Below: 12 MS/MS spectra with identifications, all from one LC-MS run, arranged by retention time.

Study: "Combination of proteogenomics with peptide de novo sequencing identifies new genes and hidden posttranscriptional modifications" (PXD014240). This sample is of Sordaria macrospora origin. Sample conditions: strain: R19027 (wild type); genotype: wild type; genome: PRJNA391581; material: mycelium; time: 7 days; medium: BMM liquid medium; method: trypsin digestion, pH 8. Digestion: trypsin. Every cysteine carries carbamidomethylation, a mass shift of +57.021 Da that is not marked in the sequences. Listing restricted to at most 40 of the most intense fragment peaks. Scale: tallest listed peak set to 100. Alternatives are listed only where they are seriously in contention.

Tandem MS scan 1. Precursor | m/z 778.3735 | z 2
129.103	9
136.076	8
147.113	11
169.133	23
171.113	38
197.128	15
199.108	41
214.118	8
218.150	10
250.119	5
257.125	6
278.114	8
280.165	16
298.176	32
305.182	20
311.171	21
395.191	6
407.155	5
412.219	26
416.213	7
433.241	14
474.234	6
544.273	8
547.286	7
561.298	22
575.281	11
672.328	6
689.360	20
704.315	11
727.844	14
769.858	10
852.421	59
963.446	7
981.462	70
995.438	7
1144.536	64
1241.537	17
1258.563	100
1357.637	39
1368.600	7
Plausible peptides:
1. TPVNYEYQQQSAK - 99%
Molecular formula: C68H102N18O24 | Precursor error: +0.6 ppm | Cleavages seen: 12 of 12 | Protein match: F-box domain-containing protein (SMACR_01748, A0A8S9A1R9) | Species: Sordaria macrospora
Labelled peaks:
1258.563 y10
981.462 y8
1144.536 y9
852.421 y7
199.108 b2
1357.637 y11
171.113 a2
298.176 b3
412.219 b4
169.133 int. PV-CO
561.298 y5
311.171 int. PVN
305.182 y3
689.360 y6
1241.537 y10-NH3
280.165 b3-H2O
197.128 int. PV
433.241 y4
727.844 y12^2+
147.113 y1
575.281 b5
769.858 p-NH3^2+
218.150 y2
129.103 y1-H2O
544.273 y5-NH3
214.118 int. VN
278.114 int. NY
136.076 imm Y
995.438 b8
547.286 a5
416.213 y4-NH3
963.446 y8-H2O
257.125 int. QQ
474.234 int. PVNY
395.191 b4-NH3
672.328 y6-NH3
407.155 int. NYE
250.119 int. NY-CO

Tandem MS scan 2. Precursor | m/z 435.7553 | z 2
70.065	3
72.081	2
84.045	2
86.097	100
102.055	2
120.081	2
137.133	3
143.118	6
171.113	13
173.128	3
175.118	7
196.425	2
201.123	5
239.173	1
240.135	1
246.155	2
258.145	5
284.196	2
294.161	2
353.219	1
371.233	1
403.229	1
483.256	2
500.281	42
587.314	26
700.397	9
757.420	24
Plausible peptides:
1. TVVAPLDR - 95%
Molecular formula: C38H67N11O12 | Precursor error: -1.2 ppm | Cleavages seen: 4 of 7 | Protein match: Mitochondrial thiamine pyrophosphate carrier 1 (SMACR_00895, A0A8S8ZLN1) | Species: Sordaria macrospora
Labelled peaks:
86.097 imm L/I
500.281 y4
171.113 int. VA
175.118 y1
143.118 int. VA-CO
201.123 b2
70.065 imm P
173.128 a2
483.256 y4-NH3
72.081 imm V
403.229 y3
353.219 b4-H2O

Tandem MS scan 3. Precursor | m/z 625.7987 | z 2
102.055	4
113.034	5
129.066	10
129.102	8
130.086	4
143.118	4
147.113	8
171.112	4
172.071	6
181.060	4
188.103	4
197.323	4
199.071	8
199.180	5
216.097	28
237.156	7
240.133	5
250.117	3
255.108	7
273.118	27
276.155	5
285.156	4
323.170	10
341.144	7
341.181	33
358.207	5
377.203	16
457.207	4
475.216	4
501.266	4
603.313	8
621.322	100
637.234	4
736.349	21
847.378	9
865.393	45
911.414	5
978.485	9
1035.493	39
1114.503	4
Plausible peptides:
1. TNGLEDPFTEK - 99%
Molecular formula: C54H83N13O21 | Precursor error: +0.2 ppm | Cleavages seen: 8 of 10 | Protein match: histone acetyltransferase (SMACR_05078, A0A8S8ZYW6) | Species: Sordaria macrospora
Labelled peaks:
621.322 y5
865.393 y7
1035.493 y9
216.097 b2
273.118 b3
736.349 y6
377.203 y3
978.485 y8
847.378 y7-H2O
603.313 y5-H2O
199.071 b2-NH3
129.102 y1-H2O
147.113 y1
255.108 b3-H2O
172.071 int. NG
276.155 y2
143.118 int. GL-CO
102.055 imm E
285.156 int. NGL
171.112 int. GL
475.216 int. PFTE
188.103 a2
130.086 y1-NH3

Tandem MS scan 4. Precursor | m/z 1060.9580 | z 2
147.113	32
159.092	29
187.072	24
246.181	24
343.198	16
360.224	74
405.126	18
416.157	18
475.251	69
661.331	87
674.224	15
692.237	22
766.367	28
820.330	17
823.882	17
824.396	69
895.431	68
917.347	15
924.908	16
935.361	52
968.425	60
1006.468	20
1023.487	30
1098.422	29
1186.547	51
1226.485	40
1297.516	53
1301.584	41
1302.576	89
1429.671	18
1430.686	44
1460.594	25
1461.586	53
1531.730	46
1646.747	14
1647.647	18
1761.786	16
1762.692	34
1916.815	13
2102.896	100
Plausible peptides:
1. GESSDDTKDYQAYWDNVK - 99%
Molecular formula: C91H129N23O36 | Precursor error: +2.1 ppm | Cleavages seen: 12 of 17 | Protein match: Phenylalanine--tRNA ligase alpha subunit (SMACR_09396, A0A8S8ZH54) | Species: Sordaria macrospora
Labelled peaks:
661.331 y5
360.224 y3
475.251 y4
824.396 y6
895.431 y7
1297.516 b12
935.361 b9
1186.547 y9
1301.584 y10
1226.485 b11
147.113 y1
1023.487 y8
1098.422 b10
159.092 imm W
1460.594 b13
246.181 y2
187.072 b2
692.237 b7
1006.468 y8-NH3
405.126 int. SSDD
416.157 int. WDN
1429.671 y11
820.330 b8
343.198 y3-NH3
917.347 b9-H2O
674.224 b7-H2O
1916.815 y16-H2O

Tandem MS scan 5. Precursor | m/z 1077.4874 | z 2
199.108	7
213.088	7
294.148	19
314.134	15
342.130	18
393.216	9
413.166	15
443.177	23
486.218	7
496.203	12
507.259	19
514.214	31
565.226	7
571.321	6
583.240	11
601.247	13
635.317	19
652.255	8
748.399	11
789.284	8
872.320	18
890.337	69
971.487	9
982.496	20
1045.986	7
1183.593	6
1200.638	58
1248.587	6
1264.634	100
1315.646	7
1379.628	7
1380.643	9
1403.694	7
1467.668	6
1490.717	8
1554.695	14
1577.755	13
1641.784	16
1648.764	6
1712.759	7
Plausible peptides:
1. TPDEASSSDPGQSFIQNVM[Oxidation]K - 99%
Molecular formula: C89H140N24O36S | Precursor error: +0.9 ppm | Cleavages seen: 12 of 19 | Protein match: F-box domain-containing protein (SMACR_01761, A0A8S9A2V6) | Species: Sordaria macrospora
Labelled peaks:
1264.634 y11
890.337 b9
1200.638 y11-CH4SO
514.214 b5
443.177 b4
982.496 y8
507.259 y4
294.148 y2
635.317 y5
872.320 b9-H2O
342.130 int. PDE
314.134 b3
413.166 int. PDEA
601.247 b6
496.203 b5-H2O
748.399 y6
583.240 b6-H2O
393.216 y3
199.108 b2
213.088 int. PD
486.218 a5
571.321 y5-CH4SO

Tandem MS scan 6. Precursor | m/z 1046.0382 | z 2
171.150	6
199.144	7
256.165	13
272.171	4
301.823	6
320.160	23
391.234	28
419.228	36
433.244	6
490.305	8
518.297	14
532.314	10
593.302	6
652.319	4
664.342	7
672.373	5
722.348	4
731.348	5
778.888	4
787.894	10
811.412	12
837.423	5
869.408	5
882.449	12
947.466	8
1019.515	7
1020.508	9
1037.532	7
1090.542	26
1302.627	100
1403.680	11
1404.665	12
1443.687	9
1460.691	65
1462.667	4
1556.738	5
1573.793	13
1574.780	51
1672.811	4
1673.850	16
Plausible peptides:
1. VVGYVIGTPDAHAFAASYPR - 99%
Molecular formula: C97H143N25O27 | Precursor error: +1.6 ppm | Cleavages seen: 14 of 19 | Protein match: N-acetyltransferase domain-containing protein (SMACR_03288, A0A8S9A1L5) | Species: Sordaria macrospora
Labelled peaks:
1302.627 y12
1460.691 y14
419.228 b4
391.234 a4
1090.542 y10
320.160 int. VGY
518.297 b5
1573.793 y15
256.165 b3
882.449 y8
811.412 y7
1403.680 y13
490.305 a5
1037.532 p-NH3^2+
199.144 b2
664.342 y6
1019.515 y9
171.150 a2
433.244 int. GYVI
593.302 y5
1556.738 y15-NH3
272.171 y2
778.888 y15-NH3^2+

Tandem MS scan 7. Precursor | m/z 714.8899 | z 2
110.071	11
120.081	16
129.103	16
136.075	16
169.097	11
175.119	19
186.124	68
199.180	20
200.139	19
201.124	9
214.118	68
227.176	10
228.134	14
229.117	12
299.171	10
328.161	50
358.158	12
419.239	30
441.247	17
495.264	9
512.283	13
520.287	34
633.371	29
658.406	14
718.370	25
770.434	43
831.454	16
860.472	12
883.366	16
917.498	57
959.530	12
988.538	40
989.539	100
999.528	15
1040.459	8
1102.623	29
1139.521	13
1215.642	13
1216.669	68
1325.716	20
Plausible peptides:
1. NVNIAFHLTPFR - 99%
Molecular formula: C67H101N19O16 | Precursor error: -1.5 ppm | Cleavages seen: 9 of 11
Labelled peaks:
186.124 a2
214.118 b2
917.498 y7
328.161 b3
770.434 y6
988.538 y8
520.287 y4
419.239 y3
633.371 y5
200.139 int. NI-CO
175.119 y1
441.247 b4
120.081 imm F
228.134 int. NI
512.283 b5
110.071 imm H
299.171 int. NIA

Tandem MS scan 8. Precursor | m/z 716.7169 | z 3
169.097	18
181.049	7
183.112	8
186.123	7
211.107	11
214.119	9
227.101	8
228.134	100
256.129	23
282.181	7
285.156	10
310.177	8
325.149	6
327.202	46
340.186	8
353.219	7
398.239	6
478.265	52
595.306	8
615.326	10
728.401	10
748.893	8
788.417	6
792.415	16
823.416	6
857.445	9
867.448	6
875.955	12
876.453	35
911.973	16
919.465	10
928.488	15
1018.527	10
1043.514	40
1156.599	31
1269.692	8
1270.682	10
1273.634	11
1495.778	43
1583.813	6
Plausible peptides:
1. INVAPASPELLDAELHPAYK - 99%
Molecular formula: C98H154N24O30 | Precursor error: +1.2 ppm | Cleavages seen: 13 of 19 | Protein match: Senescence domain-containing protein (SMACR_00747, A0A8S8ZV82) | Species: Sordaria macrospora
Labelled peaks:
228.134 b2
478.265 y4
327.202 b3
1495.778 y13
1043.514 y9
1156.599 y10
256.129 int. PAS
169.097 int. AP
928.488 y8
875.955 y16^2+
211.107 b2-NH3
285.156 int. NVA
728.401 y6
615.326 y5
857.445 y7
214.119 int. NV
1269.692 y11
340.186 int. PEL
227.101 int. PE
310.177 y2
595.306 int. PASPEL
186.123 int. NV-CO
398.239 b4
867.448 y16-NH3^2+

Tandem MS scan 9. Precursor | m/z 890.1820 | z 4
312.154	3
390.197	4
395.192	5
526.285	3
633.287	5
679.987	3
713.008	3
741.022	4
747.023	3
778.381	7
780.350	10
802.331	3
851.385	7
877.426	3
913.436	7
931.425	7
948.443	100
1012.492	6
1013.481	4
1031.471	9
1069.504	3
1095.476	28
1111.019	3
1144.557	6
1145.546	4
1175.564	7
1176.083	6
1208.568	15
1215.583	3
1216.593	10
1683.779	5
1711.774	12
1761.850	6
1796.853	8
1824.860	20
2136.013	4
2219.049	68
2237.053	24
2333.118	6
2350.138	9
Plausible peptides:
1. KGDVLM[Oxidation]TNHPSYGGTHLPDVTLIM[Oxidation]PAFNEAGDK - 90%
Molecular formula: C155H241N41O51S2 | Precursor error: +0.6 ppm | Cleavages seen: 12 of 32 | Protein match: 5-oxoprolinase (SMACR_03136, A0A8S8ZXX1) | Species: Sordaria macrospora
Labelled peaks:
948.443 y9
2219.049 b21-H2O
1095.476 y10
2237.053 b21
1824.860 b17
1208.568 y11
1711.774 b16
780.350 y7
2350.138 b22
1031.471 y10-CH4SO
1175.564 b22^2+
851.385 y8
1012.492 b9
1144.557 y11-CH4SO
2333.118 b22-NH3
633.287 y6
1683.779 a16
2136.013 b20
390.197 y4
526.285 int. PDVTL
312.154 int. PDV

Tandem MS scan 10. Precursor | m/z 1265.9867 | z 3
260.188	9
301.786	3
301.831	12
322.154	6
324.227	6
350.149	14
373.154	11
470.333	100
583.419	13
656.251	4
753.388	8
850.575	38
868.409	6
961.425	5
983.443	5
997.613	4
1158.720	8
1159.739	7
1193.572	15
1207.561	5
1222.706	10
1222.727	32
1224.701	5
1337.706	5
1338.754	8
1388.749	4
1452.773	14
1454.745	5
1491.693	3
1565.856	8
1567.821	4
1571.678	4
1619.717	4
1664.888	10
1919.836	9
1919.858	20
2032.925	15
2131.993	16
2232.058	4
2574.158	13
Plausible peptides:
1. YWFSEGGPLRAPEEGGADIVVIDDPQM[Oxidation]PGLIPLIK - 90%
Molecular formula: C174H267N41O52S | Precursor error: +4.0 ppm | Cleavages seen: 12 of 34 | Protein match: Glycosyl transferase family 1 domain-containing protein (SMACR_05699, A0A8S8ZNX9) | Species: Sordaria macrospora
Labelled peaks:
470.333 y4
850.575 y8
1222.727 y11
1919.858 b18
2131.993 b20
1193.572 b10
2032.925 b19
1452.773 y13
350.149 b2
583.419 y5
373.154 int. PQM[Oxidation]
1158.720 y11-CH4SO
1565.856 y14
324.227 int. LIP
322.154 a2
997.613 y9

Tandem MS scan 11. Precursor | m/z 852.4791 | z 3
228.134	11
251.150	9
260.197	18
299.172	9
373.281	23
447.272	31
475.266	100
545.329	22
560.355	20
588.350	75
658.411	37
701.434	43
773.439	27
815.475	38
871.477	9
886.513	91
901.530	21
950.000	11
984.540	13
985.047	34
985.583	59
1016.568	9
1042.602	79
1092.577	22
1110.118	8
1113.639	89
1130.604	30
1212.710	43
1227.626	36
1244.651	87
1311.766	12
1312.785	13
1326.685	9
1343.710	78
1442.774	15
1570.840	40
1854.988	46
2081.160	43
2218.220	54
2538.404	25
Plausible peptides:
1. [Gln->pyro-Glu]-QIIHLINAVGAVVNNDKDIGDLLK - 99%
Molecular formula: C114H191N31O35 | Precursor error: +1.4 ppm | Cleavages seen: 19 of 23 | Protein match: Alpha-1,4 glucan phosphorylase (SMACR_09126, A0A8S8ZGG3) | Species: Sordaria macrospora
Labelled peaks:
475.266 b4
886.513 b8
1113.639 b11
1244.651 y11
1042.602 b10
1343.710 y12
588.350 b5
985.583 b9
2218.220 y21
1854.988 y18
1212.710 b12
2081.160 y20
701.434 b6
1570.840 y15
815.475 b7
658.411 y6
1227.626 y11-NH3
447.272 a4
1130.604 y10
773.439 y7
373.281 y3
545.329 y5
901.530 y8
560.355 a5
260.197 y2
1442.774 y13
984.540 y19^2+
1311.766 b13
228.134 int. IN
1326.685 y12-NH3
299.172 int. INA
1016.568 y9
251.150 int. IH

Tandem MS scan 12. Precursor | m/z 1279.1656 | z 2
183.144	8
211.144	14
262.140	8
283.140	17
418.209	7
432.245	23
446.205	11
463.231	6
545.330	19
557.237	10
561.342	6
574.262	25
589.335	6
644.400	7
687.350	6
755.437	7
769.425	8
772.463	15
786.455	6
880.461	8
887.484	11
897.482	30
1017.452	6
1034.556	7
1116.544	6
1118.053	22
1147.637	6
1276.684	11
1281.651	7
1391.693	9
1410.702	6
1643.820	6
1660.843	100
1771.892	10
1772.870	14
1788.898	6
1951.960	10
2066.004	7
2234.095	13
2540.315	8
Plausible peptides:
1. LPLPANYQPTADELFDQVLGLDK - 99%
Molecular formula: C117H181N27O37 | Precursor error: +2.1 ppm | Cleavages seen: 16 of 22 | Protein match: Uncharacterized protein (SMACR_00137, A0A8S8ZMI0) | Species: Sordaria macrospora
Labelled peaks:
1660.843 y15
897.482 b8
574.262 int. PANYQ
432.245 y4
545.330 y5
283.140 int. PAN
772.463 y7
211.144 b2
2234.095 y20
887.484 y8
1276.684 y11
446.205 int. PANY
1951.960 y17
1771.892 y16-NH3
1391.693 y12
880.461 b8-NH3
769.425 b7
262.140 y2
2066.004 y18
644.400 y6
1281.651 b12
755.437 y7-NH3
1034.556 y9
1147.637 y10
1410.702 b13
589.335 b6-NH3
1788.898 y16
1643.820 y15-NH3
687.350 y12-H2O^2+